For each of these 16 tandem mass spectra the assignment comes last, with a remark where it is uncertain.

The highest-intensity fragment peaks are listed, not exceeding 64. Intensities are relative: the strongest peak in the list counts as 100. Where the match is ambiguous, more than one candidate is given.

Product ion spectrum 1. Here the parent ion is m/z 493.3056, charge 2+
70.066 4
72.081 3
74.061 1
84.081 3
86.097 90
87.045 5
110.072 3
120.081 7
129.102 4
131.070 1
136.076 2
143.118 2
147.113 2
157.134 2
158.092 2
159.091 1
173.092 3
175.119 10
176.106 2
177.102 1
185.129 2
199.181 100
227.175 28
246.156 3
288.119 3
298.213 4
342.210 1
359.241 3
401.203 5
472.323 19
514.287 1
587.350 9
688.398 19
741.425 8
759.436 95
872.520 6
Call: LIATDLLAR
Confidence: firm
Matched peaks: 74.061 (imm T), 86.097 (imm L/I), 157.134 (int IA-CO), 158.092 (y(1)-NH3), 173.092 (int AT), 175.119 (y(1)), 185.129 (int IA), 199.181 (a(2)), 227.175 (b(2)), 246.156 (y(2)), 288.119 (int ATD), 298.213 (b(3)), 342.210 (y(3)-NH3), 359.241 (y(3)), 401.203 (int IATD), 472.323 (y(4)), 514.287 (b(5)), 587.350 (y(5)), 688.398 (y(6)), 741.425 (y(7)-H2O), 759.436 (y(7)), 872.520 (y(8))

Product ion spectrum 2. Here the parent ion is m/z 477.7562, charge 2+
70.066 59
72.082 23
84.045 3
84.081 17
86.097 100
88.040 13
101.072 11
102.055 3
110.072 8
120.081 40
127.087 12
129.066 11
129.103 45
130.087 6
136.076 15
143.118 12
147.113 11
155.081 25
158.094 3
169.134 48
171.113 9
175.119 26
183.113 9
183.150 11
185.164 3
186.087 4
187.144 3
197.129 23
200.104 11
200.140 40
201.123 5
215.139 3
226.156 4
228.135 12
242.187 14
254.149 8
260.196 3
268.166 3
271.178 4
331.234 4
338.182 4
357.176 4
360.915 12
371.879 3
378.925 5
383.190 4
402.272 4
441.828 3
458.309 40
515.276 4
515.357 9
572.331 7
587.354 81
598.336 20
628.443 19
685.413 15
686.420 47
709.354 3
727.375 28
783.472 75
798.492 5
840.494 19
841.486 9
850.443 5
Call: no peptide assigned

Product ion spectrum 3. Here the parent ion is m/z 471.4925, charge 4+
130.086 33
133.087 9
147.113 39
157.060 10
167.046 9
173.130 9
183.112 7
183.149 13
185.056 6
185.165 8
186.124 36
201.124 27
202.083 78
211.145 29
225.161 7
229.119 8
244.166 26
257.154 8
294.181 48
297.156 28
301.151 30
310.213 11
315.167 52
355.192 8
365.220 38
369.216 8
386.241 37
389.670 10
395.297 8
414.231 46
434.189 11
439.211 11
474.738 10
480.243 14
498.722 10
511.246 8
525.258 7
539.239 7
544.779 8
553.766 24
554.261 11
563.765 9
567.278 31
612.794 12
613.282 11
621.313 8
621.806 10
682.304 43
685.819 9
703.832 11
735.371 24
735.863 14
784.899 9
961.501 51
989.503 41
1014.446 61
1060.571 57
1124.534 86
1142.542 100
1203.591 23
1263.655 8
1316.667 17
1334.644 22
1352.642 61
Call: none found

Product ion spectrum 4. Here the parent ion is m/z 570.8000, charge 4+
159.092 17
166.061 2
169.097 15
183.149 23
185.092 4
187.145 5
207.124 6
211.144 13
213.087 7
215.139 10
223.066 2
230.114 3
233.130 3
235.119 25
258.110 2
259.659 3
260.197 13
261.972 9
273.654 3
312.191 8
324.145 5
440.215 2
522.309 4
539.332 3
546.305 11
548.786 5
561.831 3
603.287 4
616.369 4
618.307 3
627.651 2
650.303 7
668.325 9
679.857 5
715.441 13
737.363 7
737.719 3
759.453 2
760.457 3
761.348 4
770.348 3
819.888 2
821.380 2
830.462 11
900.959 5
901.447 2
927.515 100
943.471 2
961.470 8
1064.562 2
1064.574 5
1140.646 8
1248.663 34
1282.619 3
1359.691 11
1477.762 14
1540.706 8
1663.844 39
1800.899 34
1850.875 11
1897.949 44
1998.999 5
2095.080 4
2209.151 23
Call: IAETLKTLETDYADVEQVLK via the M+1 peak
Confidence: fair
Matched peaks: 260.197 (y(2)), 616.369 (y(5)), 715.441 (y(6)), 830.462 (y(7)), 1064.562 (y(9)), 1663.844 (b(15)), 2095.080 (y(18))

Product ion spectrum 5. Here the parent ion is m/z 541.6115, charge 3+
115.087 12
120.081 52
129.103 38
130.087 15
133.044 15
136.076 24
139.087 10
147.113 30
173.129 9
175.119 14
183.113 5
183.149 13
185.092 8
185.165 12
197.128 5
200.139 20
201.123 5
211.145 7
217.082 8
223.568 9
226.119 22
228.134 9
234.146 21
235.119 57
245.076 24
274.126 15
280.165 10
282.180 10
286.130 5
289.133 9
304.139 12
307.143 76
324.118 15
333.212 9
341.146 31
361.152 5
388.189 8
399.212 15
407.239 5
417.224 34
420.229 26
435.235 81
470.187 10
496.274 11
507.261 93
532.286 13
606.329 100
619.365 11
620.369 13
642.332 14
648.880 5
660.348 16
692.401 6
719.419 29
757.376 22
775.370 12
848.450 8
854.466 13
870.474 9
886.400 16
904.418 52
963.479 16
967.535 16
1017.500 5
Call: HPSLPQDEIVSLC[Carbamidomethyl]K
Confidence: firm
Matched peaks: 129.103 (y(1)-H2O), 130.087 (y(1)-NH3), 133.044 (imm C(cam)), 147.113 (y(1)), 173.129 (int SL-CO), 183.113 (int SL-H2O), 183.149 (int LP-CO), 185.092 (int PS), 201.123 (int SL), 211.145 (int LP), 217.082 (int DE-CO), 226.119 (int PQ), 235.119 (b(2)), 245.076 (int DE), 289.133 (y(2)-H2O), 304.139 (b(3)-H2O), 307.143 (y(2)), 341.146 (int PQD), 361.152 (int SLC[Carbamidomethyl]), 388.189 (b(7) 2+), 407.239 (a(4)), 417.224 (b(4)-H2O), 420.229 (y(3)), 435.235 (b(4)), 470.187 (int PQDE), 507.261 (y(4)), 532.286 (b(5)), 606.329 (y(5)), 642.332 (b(6)-H2O), 660.348 (b(6)), 719.419 (y(6)), 775.370 (b(7)), 848.450 (y(7)), 886.400 (b(8)-H2O), 904.418 (b(8)), 963.479 (y(8)), 1017.500 (b(9))

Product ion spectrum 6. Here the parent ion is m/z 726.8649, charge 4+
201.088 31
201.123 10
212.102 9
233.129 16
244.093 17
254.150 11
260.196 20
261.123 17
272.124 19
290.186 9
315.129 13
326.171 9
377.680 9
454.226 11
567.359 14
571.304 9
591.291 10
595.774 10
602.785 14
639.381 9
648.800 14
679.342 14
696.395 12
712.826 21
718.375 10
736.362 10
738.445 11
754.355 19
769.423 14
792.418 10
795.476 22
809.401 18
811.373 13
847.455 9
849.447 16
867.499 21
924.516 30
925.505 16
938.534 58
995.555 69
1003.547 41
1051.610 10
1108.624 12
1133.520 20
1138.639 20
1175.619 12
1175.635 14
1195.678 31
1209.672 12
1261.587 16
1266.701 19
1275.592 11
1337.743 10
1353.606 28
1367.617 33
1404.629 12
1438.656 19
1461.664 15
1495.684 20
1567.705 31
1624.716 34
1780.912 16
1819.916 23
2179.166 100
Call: YPLDQHVAENEAAEAASLAEVEH[Carbamidomethyl]LIK
Confidence: fair
Matched peaks: 233.129 (a(2)), 260.196 (y(2)), 261.123 (b(2)), 272.124 (int EAA), 315.129 (int AEN), 326.171 (int PLD), 377.680 (b(6) 2+), 454.226 (b(8)-NH3 2+), 567.359 (y(4)), 591.291 (int PLDQH), 648.800 (b(11) 2+), 696.395 (y(5)), 754.355 (b(6)), 769.423 (y(14) 2+), 795.476 (y(6)), 811.373 (b(15)-NH3 2+), 924.516 (y(7)), 995.555 (y(8)), 1108.624 (y(9)), 1195.678 (y(10)), 1266.701 (y(11)), 1337.743 (y(12)), 1367.617 (b(12)), 1438.656 (b(13)), 1567.705 (b(14))

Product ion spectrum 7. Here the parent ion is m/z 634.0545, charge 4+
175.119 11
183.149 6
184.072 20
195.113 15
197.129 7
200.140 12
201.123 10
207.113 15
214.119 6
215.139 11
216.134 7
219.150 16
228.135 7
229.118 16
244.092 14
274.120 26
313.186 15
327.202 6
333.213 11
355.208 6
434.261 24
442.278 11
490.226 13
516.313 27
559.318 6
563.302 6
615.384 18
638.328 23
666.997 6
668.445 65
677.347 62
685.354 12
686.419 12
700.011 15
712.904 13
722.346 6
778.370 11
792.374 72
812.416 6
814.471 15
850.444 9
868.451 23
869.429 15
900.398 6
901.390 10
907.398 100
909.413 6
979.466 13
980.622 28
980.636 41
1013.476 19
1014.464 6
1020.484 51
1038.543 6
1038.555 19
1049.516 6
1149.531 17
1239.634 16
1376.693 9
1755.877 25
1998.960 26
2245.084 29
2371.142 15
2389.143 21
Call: GSGSFVNEHEIKVELN[Deamidated]DGGETSVK
Confidence: firm
Matched peaks: 184.072 (b(3)-H2O), 201.123 (int VE-CO), 214.119 (int VN), 229.118 (int VE), 244.092 (int NE), 333.213 (y(3)), 434.261 (y(4)), 490.226 (int FVNE), 563.302 (y(5)), 666.997 (y(18) 3+), 677.347 (y(7)), 700.011 (y(19) 3+), 792.374 (y(8)), 869.429 (y(16)-H2O 2+), 907.398 (y(9)), 1020.484 (y(10)), 1049.516 (y(19) 2+), 1149.531 (y(11)), 1376.693 (y(13)), 1755.877 (y(16)), 1998.960 (y(18)), 2245.084 (y(20)), 2371.142 (y(22)-H2O), 2389.143 (y(22))

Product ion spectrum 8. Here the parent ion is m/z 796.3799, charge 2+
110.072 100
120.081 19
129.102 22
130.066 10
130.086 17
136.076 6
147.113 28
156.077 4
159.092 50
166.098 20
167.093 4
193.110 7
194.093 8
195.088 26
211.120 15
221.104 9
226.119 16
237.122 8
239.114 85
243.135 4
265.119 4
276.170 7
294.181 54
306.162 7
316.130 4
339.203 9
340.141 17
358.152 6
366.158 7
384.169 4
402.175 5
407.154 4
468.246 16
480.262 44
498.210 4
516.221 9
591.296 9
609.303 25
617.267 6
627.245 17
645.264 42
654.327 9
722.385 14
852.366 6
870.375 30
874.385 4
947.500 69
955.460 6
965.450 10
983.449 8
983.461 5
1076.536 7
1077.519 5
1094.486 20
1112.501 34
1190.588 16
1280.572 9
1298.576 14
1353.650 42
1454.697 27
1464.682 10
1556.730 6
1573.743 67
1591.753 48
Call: HTYNEPQIEWFK
Confidence: firm
Matched peaks: 110.072 (imm H), 120.081 (imm F), 129.102 (y(1)-H2O), 130.086 (y(1)-NH3), 136.076 (imm Y), 147.113 (y(1)), 159.092 (imm W), 211.120 (a(2)), 221.104 (b(2)-H2O), 226.119 (int PQ), 237.122 (int TY-CO), 239.114 (b(2)), 243.135 (int IE), 265.119 (int TY), 276.170 (y(2)-H2O), 294.181 (y(2)), 316.130 (int EW), 339.203 (int PQI), 384.169 (b(3)-H2O), 402.175 (b(3)), 407.154 (int YNE), 468.246 (int EPQI), 480.262 (y(3)), 498.210 (b(4)-H2O), 516.221 (b(4)), 591.296 (y(4)-H2O), 609.303 (y(4)), 617.267 (a(5)), 645.264 (b(5)), 654.327 (int PQIEW), 722.385 (y(5)), 852.366 (b(7)-H2O), 870.375 (b(7)), 947.500 (y(7)), 955.460 (a(8)), 965.450 (b(8)-H2O), 983.461 (b(8)), 1076.536 (y(8)), 1094.486 (b(9)-H2O), 1112.501 (b(9)), 1190.588 (y(9)), 1280.572 (b(10)-H2O), 1298.576 (b(10)), 1353.650 (y(10)), 1454.697 (y(11)), 1591.753 (parent)

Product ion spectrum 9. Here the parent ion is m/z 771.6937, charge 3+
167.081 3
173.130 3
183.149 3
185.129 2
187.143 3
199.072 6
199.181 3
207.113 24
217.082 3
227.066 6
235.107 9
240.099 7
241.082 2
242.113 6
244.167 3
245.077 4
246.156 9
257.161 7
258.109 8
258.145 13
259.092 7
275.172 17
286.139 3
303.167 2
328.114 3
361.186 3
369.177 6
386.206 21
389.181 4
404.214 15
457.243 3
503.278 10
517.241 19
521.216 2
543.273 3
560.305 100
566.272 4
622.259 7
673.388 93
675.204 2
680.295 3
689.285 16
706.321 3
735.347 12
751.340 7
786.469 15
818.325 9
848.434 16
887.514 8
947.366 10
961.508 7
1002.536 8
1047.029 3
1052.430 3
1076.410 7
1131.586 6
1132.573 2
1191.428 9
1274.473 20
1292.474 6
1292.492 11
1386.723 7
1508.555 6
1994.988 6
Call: AYPGSFQGDEEEDTILGVEQK via the M+1 peak
Confidence: firm
Matched peaks: 199.072 (int DT-H2O), 207.113 (a(2)), 217.082 (int DT), 227.066 (int DE-H2O), 235.107 (b(2)), 240.099 (int EQ-H2O), 241.082 (int EE-H2O), 242.113 (int PGS), 245.077 (int DE), 257.161 (y(2)-H2O), 258.109 (int EQ), 258.145 (y(2)-NH3), 259.092 (int EE), 275.172 (y(2)), 286.139 (int GVE), 361.186 (a(4)), 386.206 (y(3)-H2O), 389.181 (b(4)), 404.214 (y(3)), 503.278 (y(4)), 517.241 (int PGSFQ), 543.273 (y(5)-NH3), 560.305 (y(5)), 673.388 (y(6)), 751.340 (b(7)), 786.469 (y(7)), 887.514 (y(8)), 1002.536 (y(9)), 1052.430 (b(10)), 1131.586 (y(10)), 1292.492 (b(12)-H2O)

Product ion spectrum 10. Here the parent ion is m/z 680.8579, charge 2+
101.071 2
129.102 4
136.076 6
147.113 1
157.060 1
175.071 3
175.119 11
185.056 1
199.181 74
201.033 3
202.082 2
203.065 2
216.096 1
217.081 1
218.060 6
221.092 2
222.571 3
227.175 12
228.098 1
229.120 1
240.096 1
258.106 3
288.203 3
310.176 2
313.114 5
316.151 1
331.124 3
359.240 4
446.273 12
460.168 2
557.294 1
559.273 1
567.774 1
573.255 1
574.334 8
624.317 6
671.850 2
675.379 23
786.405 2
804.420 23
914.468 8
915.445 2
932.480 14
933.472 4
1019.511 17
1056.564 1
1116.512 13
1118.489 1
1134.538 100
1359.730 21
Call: LIN[Deamidated]SQETQSAIR
Confidence: firm
Matched peaks: 101.071 (imm Q), 175.071 (int N[Deamidated]S-CO), 175.119 (y(1)), 185.056 (int N[Deamidated]S-H2O), 199.181 (a(2)), 203.065 (int N[Deamidated]S), 216.096 (int SQ), 227.175 (b(2)), 229.120 (int IN[Deamidated]), 288.203 (y(2)), 313.114 (int N[Deamidated]SQ-H2O), 316.151 (int IN[Deamidated]S), 331.124 (int N[Deamidated]SQ), 359.240 (y(3)), 446.273 (y(4)), 460.168 (int N[Deamidated]SQE), 557.294 (b(5)), 567.774 (y(10) 2+), 574.334 (y(5)), 624.317 (y(11) 2+), 671.850 (parent-H2O 2+), 675.379 (y(6)), 786.405 (y(7)-H2O), 804.420 (y(7)), 914.468 (y(8)-H2O), 915.445 (b(8)), 932.480 (y(8)), 1019.511 (y(9)), 1134.538 (y(10))

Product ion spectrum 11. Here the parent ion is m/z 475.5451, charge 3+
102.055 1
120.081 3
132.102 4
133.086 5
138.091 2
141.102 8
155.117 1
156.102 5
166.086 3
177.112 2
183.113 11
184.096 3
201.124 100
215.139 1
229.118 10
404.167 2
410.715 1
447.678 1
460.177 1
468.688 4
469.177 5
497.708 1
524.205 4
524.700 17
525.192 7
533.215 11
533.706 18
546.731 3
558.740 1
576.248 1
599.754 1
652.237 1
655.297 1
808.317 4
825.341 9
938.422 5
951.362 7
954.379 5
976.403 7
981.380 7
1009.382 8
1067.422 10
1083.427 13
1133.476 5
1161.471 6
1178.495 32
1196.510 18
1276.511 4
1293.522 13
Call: DLEELQNEIGNI plus a calcium ion in place of two protons (+37.947 Da), site not determined
Confidence: speculative
Matched peaks: 102.055 (imm E), 132.102 (y(1)), 201.124 (a(2)), 229.118 (b(2)), 808.317 (y(7)-NH3), 825.341 (y(7)), 938.422 (y(8)), 981.380 (a(8)), 1009.382 (b(8)), 1161.471 (b(10)-H2O), 1178.495 (y(10)-H2O), 1196.510 (y(10)), 1276.511 (b(11)-NH3), 1293.522 (b(11))

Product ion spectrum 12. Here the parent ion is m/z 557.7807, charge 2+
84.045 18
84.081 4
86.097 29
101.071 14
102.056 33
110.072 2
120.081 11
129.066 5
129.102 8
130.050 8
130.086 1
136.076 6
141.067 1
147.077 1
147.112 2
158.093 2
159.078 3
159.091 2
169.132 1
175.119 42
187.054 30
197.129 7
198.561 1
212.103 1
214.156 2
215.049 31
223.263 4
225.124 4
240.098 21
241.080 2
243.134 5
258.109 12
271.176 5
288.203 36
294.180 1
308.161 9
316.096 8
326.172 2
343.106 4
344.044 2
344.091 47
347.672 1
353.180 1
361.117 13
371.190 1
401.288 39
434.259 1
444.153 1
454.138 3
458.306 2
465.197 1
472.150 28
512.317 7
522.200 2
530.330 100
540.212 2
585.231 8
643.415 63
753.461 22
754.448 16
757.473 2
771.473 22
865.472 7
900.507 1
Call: C[Pyro-carbamidomethyl]AEQIEIIR
Confidence: fair
Matched peaks: 84.045 (imm E-H2O), 86.097 (imm L/I), 101.071 (imm Q), 102.056 (imm E), 158.093 (y(1)-NH3), 175.119 (y(1)), 187.054 (a(2)), 215.049 (b(2)), 225.124 (int IE-H2O), 240.098 (int EQ-H2O), 243.134 (int IE), 258.109 (int EQ), 271.176 (y(2)-NH3), 288.203 (y(2)), 316.096 (a(3)), 344.091 (b(3)), 353.180 (int EQI-H2O), 371.190 (int EQI), 401.288 (y(3)), 444.153 (a(4)), 454.138 (b(4)-H2O), 472.150 (b(4)), 512.317 (y(4)-H2O), 530.330 (y(4)), 585.231 (b(5)), 643.415 (y(5)), 753.461 (y(6)-H2O), 754.448 (y(6)-NH3), 771.473 (y(6))

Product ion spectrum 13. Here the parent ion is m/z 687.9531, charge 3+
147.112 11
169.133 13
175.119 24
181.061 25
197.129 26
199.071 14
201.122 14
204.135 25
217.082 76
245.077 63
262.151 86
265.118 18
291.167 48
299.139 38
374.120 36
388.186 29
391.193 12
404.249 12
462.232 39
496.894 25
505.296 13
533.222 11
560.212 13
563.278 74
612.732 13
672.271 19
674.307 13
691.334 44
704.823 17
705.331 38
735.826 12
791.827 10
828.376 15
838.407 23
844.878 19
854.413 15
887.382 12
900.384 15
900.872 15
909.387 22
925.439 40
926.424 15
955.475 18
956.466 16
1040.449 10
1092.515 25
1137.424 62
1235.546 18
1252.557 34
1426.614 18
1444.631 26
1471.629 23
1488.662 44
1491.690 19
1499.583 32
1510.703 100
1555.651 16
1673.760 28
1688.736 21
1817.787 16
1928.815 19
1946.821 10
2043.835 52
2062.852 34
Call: DEEAEPVLTDSFQTAESR with a calcium ion in place of two protons (+37.947 Da); the site is not settled
Confidence: good
Matched peaks: 169.133 (int PV-CO), 175.119 (y(1)), 197.129 (int PV), 217.082 (a(2)), 245.077 (b(2)), 262.151 (y(2)), 374.120 (b(3)), 391.193 (y(3)), 462.232 (y(4)), 563.278 (y(5)), 674.307 (y(6)-NH3), 691.334 (y(6)), 838.407 (y(7)), 844.878 (y(15) 2+), 900.384 (y(16)-H2O 2+), 909.387 (y(16) 2+), 925.439 (y(8)), 1137.424 (b(10)), 1499.583 (b(13)), 1688.736 (y(15)), 1817.787 (y(16)), 1928.815 (y(17)-H2O), 1946.821 (y(17))

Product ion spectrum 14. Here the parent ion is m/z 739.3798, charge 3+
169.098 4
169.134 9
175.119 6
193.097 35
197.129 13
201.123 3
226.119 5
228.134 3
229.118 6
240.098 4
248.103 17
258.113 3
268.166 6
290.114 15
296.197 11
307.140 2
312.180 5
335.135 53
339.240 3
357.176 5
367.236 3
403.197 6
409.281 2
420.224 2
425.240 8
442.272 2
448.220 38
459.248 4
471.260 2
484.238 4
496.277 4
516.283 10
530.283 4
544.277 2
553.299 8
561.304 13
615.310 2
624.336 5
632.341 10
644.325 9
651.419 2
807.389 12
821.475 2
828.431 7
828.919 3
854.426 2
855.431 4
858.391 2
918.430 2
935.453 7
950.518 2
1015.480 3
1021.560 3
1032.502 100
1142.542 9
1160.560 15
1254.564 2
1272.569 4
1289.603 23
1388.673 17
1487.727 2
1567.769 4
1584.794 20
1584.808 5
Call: [Carbamidomethyl]-YNLIAPVVEQPQYNAFHR
Confidence: fair
Matched peaks: 169.098 (int AP), 169.134 (int PV-CO), 175.119 (y(1)), 193.097 (a(1)), 197.129 (int PV), 201.123 (int VE-CO), 226.119 (int QP), 228.134 (int NL), 229.118 (int VE), 268.166 (int APV), 296.197 (int PVV), 307.140 (a(2)), 312.180 (y(2)), 335.135 (b(2)), 357.176 (int VEQ), 367.236 (int APVV), 420.224 (a(3)), 425.240 (int PVVE), 448.220 (b(3)), 459.248 (y(3)), 530.283 (y(4)), 544.277 (b(4)-NH3), 553.299 (int PVVEQ), 561.304 (b(4)), 615.310 (b(5)-NH3), 632.341 (b(5)), 644.325 (y(5)), 807.389 (y(6)), 918.430 (y(7)-NH3), 935.453 (y(7)), 1015.480 (y(8)-NH3), 1032.502 (y(8)), 1160.560 (y(9)), 1272.569 (y(10)-NH3), 1289.603 (y(10)), 1388.673 (y(11)), 1567.769 (y(13)-NH3), 1584.794 (y(13))

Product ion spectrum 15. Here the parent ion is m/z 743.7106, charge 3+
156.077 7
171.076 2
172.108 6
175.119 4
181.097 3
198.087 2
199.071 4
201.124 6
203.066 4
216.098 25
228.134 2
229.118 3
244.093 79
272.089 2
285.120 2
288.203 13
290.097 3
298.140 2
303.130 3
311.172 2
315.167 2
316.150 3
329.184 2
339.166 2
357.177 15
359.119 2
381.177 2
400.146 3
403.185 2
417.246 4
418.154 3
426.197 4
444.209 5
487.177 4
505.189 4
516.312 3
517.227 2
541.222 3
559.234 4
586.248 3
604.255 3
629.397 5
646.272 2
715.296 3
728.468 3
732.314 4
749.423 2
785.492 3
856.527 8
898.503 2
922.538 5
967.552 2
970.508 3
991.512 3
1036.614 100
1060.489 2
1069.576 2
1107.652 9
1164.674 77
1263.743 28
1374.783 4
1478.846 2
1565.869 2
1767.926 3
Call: M[Oxidation]VRPEEVLVVENDEGEIVR via the M+1 peak
Confidence: tentative
Matched peaks: 175.119 (y(1)), 516.312 (y(4)), 970.508 (b(8)), 991.512 (y(17) 2+), 1060.489 (y(9)), 1069.576 (b(9))

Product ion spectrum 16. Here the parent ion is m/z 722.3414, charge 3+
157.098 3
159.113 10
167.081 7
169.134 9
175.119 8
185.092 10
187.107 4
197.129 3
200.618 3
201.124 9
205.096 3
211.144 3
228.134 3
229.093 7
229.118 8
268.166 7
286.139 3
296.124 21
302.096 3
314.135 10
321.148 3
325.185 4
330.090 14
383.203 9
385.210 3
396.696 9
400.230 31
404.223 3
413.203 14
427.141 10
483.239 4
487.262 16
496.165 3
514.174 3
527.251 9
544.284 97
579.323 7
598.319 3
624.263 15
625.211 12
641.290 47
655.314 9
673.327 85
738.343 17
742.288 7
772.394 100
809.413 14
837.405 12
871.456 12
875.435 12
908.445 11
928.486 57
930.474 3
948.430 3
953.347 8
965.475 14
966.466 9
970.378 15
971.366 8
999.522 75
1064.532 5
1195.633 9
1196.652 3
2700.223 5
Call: C[Pyro-carbamidomethyl]WPSEVNNPVAGVVEGSPAGR
Confidence: fair
Matched peaks: 157.098 (int GV), 167.081 (int PS-H2O), 169.134 (int PV-CO), 175.119 (y(1)), 185.092 (int PS), 197.129 (int PV), 200.618 (y(4) 2+), 201.124 (int EV-CO), 228.134 (int VAG), 229.093 (int NN), 229.118 (int EV), 268.166 (int PVA), 286.139 (int VEG), 296.124 (int PSE-H2O), 302.096 (a(2)), 314.135 (int PSE), 325.185 (int PVAG), 330.090 (b(2)), 383.203 (y(4)-NH3), 385.210 (int GVVE), 400.230 (y(4)), 413.203 (int PSEV), 427.141 (b(3)), 487.262 (y(5)), 496.165 (b(4)-H2O), 514.174 (b(4)), 527.251 (y(6)-NH3), 544.284 (y(6)), 598.319 (y(13) 2+), 625.211 (b(5)-H2O), 641.290 (int PSEVNN), 655.314 (y(7)-H2O), 673.327 (y(7)), 742.288 (b(6)), 772.394 (y(8)), 871.456 (y(9)), 928.486 (y(10)), 953.347 (b(8)-NH3), 970.378 (b(8)), 999.522 (y(11)), 1195.633 (y(13))

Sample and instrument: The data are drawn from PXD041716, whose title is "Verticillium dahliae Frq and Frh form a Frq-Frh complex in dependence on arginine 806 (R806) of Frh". Biological source: Verticillium dahliae JR2. The study tests whether the clock proteins Frq and Frh of the plant pathogenic fungus Verticillium dahliae form a complex, and whether this depends on arginine 806 of Frh. GFP pull-downs from strains expressing Frh-GFP or Frh(R806H)-GFP were compared with a wild-type control carrying free GFP, in three biological replicates. Enzyme used for proteolysis: trypsin. Which instrument? Q Exactive HF. Multiply charged fragments may be listed at their singly charged m/z, since the data were charge-deconvoluted.